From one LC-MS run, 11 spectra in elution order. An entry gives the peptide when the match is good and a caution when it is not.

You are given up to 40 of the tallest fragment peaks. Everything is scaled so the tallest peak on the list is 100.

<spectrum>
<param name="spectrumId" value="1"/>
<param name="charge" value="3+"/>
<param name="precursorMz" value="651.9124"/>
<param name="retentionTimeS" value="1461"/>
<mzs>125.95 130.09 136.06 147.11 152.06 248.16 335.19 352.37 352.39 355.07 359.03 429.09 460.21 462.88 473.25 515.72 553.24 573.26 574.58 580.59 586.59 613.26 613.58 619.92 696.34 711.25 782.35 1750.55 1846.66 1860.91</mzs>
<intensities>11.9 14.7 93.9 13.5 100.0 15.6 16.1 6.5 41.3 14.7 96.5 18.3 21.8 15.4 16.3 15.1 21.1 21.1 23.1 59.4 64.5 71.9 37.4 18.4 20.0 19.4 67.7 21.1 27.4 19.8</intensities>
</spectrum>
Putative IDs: {"RGSS[Phospho]SSS[Phospho]PEHSASSDSTK": 0.15, "RGS[Phospho]SSSS[Phospho]PEHSASSDSTK": 0.15, "RGSSS[Phospho]SS[Phospho]PEHSASSDSTK": 0.15, "RGSSSS[Phospho]S[Phospho]PEHSASSDSTK": 0.15}
The site of the modification is ambiguous.
Neutral mass: 1952.715 Da
Ion assignments for the first candidate: 147.11 y1 +K, 248.16 y2 +T, 335.19 y3 +S, 782.35 y8, 460.21 y9(2+) +H, 573.26 y11(2+) +PE, 130.09 y1-NH3, 711.25 b7-H3PO4

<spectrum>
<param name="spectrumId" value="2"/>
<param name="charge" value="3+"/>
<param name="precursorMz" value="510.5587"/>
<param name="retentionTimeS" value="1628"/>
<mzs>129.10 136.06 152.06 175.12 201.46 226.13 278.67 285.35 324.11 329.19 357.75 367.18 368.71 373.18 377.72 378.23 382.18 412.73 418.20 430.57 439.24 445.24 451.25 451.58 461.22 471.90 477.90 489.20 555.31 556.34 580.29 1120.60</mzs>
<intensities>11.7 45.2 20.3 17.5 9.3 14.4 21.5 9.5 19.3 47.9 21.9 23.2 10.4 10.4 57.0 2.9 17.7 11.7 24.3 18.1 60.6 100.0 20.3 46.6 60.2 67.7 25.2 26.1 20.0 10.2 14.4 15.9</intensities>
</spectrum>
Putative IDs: {"RS[Phospho]PTSS[Phospho]PTPQRR": 0.80, "RS[Phospho]PTS[Phospho]SPTPQRR": 0.10, "RS[Phospho]PTSSPT[Phospho]PQRR": 0.05}
The site of the modification is ambiguous.
Neutral mass: 1528.654 Da
Ion assignments for the first candidate: 175.12 y1 +R, 278.67 y4(2+) +PQR, 329.19 y5(2+) +T, 377.72 y6(2+) +P, 461.22 y7(2+) +S[Phospho], 324.11 b2 +RS[Phospho], 368.71 y6-H2O(2+), 226.13 b2-H3PO4, 477.90 parent-H3PO4(3+)

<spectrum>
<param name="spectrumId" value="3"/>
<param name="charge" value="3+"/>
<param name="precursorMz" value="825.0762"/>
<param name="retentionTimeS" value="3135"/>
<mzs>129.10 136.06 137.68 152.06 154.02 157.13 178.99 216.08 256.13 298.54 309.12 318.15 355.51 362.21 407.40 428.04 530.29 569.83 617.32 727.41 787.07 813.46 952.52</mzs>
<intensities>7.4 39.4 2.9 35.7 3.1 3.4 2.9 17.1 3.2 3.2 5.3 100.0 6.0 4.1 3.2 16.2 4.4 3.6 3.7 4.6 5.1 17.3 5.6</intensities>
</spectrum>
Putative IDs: {"QSQQPM[Oxidation]KPIS[Phospho]PVKDPVSPASQK": 0.60}
Neutral mass: 2472.207 Da
Ion assignments: 362.21 y3 +SQK, 530.29 y5 +PA, 617.32 y6 +S, 813.46 y8 +PV, 129.10 y1-H2O, 952.52 y18-H3PO4(2+)

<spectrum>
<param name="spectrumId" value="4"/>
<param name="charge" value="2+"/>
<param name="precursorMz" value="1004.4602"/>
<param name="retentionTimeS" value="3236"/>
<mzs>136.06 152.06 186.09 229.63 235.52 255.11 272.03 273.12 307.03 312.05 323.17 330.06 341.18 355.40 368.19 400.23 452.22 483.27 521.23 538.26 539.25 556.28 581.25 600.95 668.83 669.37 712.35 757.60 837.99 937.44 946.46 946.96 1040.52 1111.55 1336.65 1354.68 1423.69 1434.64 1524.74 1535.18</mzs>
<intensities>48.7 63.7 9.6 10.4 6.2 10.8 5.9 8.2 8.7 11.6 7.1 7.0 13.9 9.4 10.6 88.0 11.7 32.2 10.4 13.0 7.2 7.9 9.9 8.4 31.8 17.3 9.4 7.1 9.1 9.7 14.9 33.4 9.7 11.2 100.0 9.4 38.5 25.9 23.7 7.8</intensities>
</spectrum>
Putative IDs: {"QGSITSPQANEQSVT[Phospho]PQR": 0.99}
Modified residues: phosphorylation on T15; Calculated monoisotopic mass: 2006.9059 Da; Backbone bonds with an ion: 5 of 17; Neutral mass: 2006.906 Da
Ion assignments: 400.23 y3 +PQR, 581.25 y4 +T[Phospho], 1434.64 y12, 186.09 b2 +QG, 273.12 b3 +S, 483.27 y4-H3PO4, 669.37 y6-H3PO4, 1040.52 y9-H3PO4, 1111.55 y10-H3PO4, 1336.65 y12-H3PO4, 668.83 y12-H3PO4(2+), 1423.69 y13-H3PO4, 712.35 y13-H3PO4(2+), 1524.74 y14-H3PO4, 255.11 b3-H2O, 368.19 b4-H2O, 556.28 b6-H2O

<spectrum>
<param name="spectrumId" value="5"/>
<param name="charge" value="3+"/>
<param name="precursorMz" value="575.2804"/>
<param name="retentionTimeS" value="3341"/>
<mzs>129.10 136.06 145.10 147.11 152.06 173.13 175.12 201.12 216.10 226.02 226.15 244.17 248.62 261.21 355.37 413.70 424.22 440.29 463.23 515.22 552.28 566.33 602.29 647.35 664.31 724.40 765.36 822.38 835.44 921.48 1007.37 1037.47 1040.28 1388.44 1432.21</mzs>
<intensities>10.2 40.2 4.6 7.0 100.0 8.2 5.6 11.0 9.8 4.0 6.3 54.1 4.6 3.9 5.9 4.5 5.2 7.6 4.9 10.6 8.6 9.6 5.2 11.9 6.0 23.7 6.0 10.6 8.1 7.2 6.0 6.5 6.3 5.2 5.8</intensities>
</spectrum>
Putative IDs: {"ISTASQVSQGTGS[Phospho]PVPK": 0.99}
Modified residues: phosphorylation on S13; Calculated monoisotopic mass: 1722.8189 Da; Backbone bonds with an ion: 8 of 16; Neutral mass: 1722.819 Da
Ion assignments: 147.11 y1 +K, 244.17 y2 +P, 440.29 y4 +PV, 664.31 y6 +GS[Phospho], 765.36 y7 +T, 822.38 y8 +G, 1037.47 y10 +SQ, 201.12 b2 +IS, 129.10 y1-H2O, 226.15 y2-H2O, 566.33 y6-H3PO4, 724.40 y8-H3PO4, 173.13 a2, 216.10 int(GTG)

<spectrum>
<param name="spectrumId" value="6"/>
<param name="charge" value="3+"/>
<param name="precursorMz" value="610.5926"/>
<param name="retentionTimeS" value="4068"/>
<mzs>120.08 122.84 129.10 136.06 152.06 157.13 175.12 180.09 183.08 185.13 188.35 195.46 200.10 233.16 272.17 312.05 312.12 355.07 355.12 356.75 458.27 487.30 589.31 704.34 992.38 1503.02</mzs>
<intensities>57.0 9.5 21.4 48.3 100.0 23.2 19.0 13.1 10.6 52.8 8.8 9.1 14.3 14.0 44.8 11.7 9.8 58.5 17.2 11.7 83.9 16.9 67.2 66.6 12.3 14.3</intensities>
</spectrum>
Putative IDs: {"LAAQESS[Phospho]ETEDMSVPR": 0.35, "LAAQESSET[Phospho]EDMSVPR": 0.30, "LAAQES[Phospho]SETEDMSVPR": 0.25}
The site of the modification is ambiguous.
Neutral mass: 1828.756 Da
Ion assignments for the first candidate: 175.12 y1 +R, 272.17 y2 +P, 458.27 y4 +SV, 589.31 y5 +M, 704.34 y6 +D, 185.13 b2 +LA, 157.13 a2, 200.10 int(AQ)

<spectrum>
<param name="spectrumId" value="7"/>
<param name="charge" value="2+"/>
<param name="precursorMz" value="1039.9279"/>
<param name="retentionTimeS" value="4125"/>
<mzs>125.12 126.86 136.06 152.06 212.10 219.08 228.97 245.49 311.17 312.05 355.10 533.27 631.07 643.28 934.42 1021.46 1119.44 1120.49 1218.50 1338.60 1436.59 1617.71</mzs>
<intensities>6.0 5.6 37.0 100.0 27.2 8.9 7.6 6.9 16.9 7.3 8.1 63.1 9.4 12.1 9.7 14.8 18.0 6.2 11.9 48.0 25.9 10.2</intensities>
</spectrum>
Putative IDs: {"SMNPNVSMVSSASSS[Phospho]PSSSR": 0.55, "SMNPNVSMVSSAS[Phospho]SSPSSSR": 0.15, "SMNPNVSMVSSASS[Phospho]SPSSSR": 0.10, "SMNPNVSMVSS[Phospho]ASSSPSSSR": 0.05}
The site of the modification is ambiguous.
Neutral mass: 2077.841 Da
Ion assignments for the first candidate: 533.27 y5, 1119.44 y11, 1218.50 y12 +V, 1436.59 y14 +SM, 219.08 b2 +SM, 643.28 b6, 934.42 y10-H3PO4, 1021.46 y11-H3PO4, 1338.60 y14-H3PO4, 212.10 int(NP)

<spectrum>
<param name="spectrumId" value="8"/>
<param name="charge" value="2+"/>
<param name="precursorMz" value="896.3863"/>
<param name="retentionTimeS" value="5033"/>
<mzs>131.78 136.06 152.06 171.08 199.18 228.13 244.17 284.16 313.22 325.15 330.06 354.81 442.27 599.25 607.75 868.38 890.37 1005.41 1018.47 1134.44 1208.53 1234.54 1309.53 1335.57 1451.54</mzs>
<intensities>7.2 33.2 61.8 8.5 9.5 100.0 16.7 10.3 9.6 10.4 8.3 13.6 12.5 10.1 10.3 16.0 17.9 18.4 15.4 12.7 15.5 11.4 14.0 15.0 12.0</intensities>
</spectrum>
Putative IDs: {"GGLLTSEEDSGFSTS[Phospho]PK": 0.75, "GGLLTSEEDSGFS[Phospho]TSPK": 0.15, "GGLLTSEEDSGFST[Phospho]SPK": 0.05}
The site of the modification is ambiguous.
Neutral mass: 1790.758 Da
Ion assignments for the first candidate: 244.17 y2 +PK, 599.25 y5 +STS[Phospho], 890.37 y8 +SGF, 1005.41 y9 +D, 1134.44 y10 +E, 1451.54 y13 +TSE, 228.13 b3 +GGL, 442.27 b5 +LT

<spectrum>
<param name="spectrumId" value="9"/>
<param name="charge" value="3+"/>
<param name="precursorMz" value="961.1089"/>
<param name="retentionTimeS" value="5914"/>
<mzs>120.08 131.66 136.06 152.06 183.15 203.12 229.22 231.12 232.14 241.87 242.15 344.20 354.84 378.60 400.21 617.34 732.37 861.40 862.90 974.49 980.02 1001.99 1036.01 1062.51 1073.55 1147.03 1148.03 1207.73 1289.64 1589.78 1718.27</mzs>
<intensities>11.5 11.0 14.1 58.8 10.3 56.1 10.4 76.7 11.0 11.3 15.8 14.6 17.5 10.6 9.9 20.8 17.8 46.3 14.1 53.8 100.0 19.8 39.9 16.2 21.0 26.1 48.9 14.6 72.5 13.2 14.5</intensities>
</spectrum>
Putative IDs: {"MVIQGPSS[Phospho]PQGEAMVTDVLEDQKEGR": 0.80, "MVIQGPS[Phospho]SPQGEAMVTDVLEDQKEGR": 0.10}
The site of the modification is ambiguous.
Neutral mass: 2880.305 Da
Ion assignments for the first candidate: 232.14 y2 +GR, 617.34 y5 +QKE, 732.37 y6 +D, 861.40 y7 +E, 974.49 y8 +L, 1073.55 y9 +V, 1289.64 y11 +TD, 231.12 b2 +MV, 344.20 b3 +I, 203.12 a2, 242.15 int(IQ)

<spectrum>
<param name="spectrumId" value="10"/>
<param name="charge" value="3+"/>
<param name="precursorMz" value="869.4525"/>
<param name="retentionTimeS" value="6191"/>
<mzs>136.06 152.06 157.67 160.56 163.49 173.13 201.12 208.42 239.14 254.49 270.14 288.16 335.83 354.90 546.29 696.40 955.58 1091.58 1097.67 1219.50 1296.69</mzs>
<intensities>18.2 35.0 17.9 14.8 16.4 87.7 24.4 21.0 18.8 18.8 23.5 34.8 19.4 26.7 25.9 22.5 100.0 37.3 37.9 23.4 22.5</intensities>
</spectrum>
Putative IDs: {"SLSLASTSRDS[Phospho]PGAVAAPLISGVEIK": 0.40, "SLSLAS[Phospho]TSRDSPGAVAAPLISGVEIK": 0.10, "SLSLASTS[Phospho]RDSPGAVAAPLISGVEIK": 0.05}
The site of the modification is ambiguous.
Neutral mass: 2605.336 Da
Ion assignments for the first candidate: 955.58 y9, 1097.67 y11 +AA, 201.12 b2 +SL, 288.16 b3 +S, 270.14 b3-H2O, 173.13 a2

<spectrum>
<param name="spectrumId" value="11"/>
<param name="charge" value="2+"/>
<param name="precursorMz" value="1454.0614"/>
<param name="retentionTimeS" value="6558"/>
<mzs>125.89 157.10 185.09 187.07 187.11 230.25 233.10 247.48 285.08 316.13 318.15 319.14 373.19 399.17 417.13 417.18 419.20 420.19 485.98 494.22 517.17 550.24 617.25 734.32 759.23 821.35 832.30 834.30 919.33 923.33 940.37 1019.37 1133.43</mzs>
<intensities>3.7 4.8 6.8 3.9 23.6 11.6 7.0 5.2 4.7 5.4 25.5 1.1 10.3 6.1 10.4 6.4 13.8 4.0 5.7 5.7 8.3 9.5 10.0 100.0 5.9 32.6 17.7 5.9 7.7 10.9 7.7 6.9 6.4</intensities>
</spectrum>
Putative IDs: {"DDGEMGGNFLNPFQSESYSPSMTMS[Phospho]V": 0.85}
Modified residues: phosphorylation on S25; Calculated monoisotopic mass: 2906.1122 Da; Backbone bonds with an ion: 5 of 25; Neutral mass: 2906.108 Da
Ion assignments: 517.17 y4, 832.30 y7 +PSM, 919.33 y8 +S, 417.13 b4, 923.33 b9, 187.11 y2-H3PO4, 318.15 y3-H3PO4, 419.20 y4-H3PO4, 550.24 y5-H3PO4, 734.32 y7-H3PO4, 821.35 y8-H3PO4, 759.23 b8-NH3, 1133.43 b11-NH3, 157.10 int(SP-CO), 185.09 int(SP), 233.10 int(MT), 316.13 int(PSM), 319.14 int(GNF), 373.19 int(PFQ), 417.18 int(PSMT)

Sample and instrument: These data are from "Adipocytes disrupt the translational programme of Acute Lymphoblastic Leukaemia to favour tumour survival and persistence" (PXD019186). The origin of the sample is Homo sapiens. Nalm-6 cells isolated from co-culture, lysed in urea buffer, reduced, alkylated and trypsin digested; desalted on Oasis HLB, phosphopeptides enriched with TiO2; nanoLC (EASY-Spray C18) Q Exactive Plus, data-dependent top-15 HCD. Recorded for this sample: strain: Nalm-6; material: leukaemia cells isolated from co-culture; health: acute lymphoblastic leukaemia; medium: RPMI 1640 with 10% FBS; extract: phosphopeptides (TiO2 enrichment). Digestion of the proteins employed trypsin.